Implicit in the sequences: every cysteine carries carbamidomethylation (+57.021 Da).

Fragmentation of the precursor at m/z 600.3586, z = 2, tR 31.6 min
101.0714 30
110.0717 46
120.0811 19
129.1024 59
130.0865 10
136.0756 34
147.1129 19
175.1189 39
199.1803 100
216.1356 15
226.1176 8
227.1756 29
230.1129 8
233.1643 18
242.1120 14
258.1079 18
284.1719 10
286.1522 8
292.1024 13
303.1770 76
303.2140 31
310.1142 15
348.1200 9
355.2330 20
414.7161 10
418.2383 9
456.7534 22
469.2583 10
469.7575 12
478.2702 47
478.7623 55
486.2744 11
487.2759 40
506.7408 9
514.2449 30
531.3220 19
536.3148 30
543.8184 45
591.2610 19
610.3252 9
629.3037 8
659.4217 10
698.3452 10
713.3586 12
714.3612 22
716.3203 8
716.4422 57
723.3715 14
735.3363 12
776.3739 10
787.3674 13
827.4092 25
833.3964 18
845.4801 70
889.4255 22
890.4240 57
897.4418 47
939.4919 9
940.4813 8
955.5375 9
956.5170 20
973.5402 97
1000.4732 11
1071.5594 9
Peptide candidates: {"LIQEGKLDRK": 0.99}
Modifications: none
Molecular formula: C52H94N16O16
Mass error: -0.6 ppm
Backbone bonds with an ion: 9 of 9
Source protein: NADH dehydrogenase [ubiquinone] 1 beta subcomplex subunit 4 (Ndufb4, Q9CQC7)
Position in protein: 115-124
Protein's organism: Mus musculus
Neutral mass: 1198.703 Da
Residues the ladder does not order: none
Marked peaks:
ion	m/z
immonium Q	101.0714
y1-H2O	129.1024
y1-NH3	130.0865
y1	147.1129
a2	199.1803
b2	227.1756
int QE-CO	230.1129
int QE	258.1079
y2	303.2140
b3	355.2330
y3	418.2383
y8-H2O++	478.2702
y8-NH3++	478.7623
y8++	487.2759
y4	531.3220
y9++	543.8184
y5	659.4217
y6	716.4422
y7	845.4801
y8-H2O	955.5375
y8-NH3	956.5170
y8	973.5402

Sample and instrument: Sample organism: Mus musculus. Sample details: genotype: wild type; material: heart; extract: integral membrane fraction (carbonate-extracted); time: adult. The protein sample was treated with trypsin for digestion.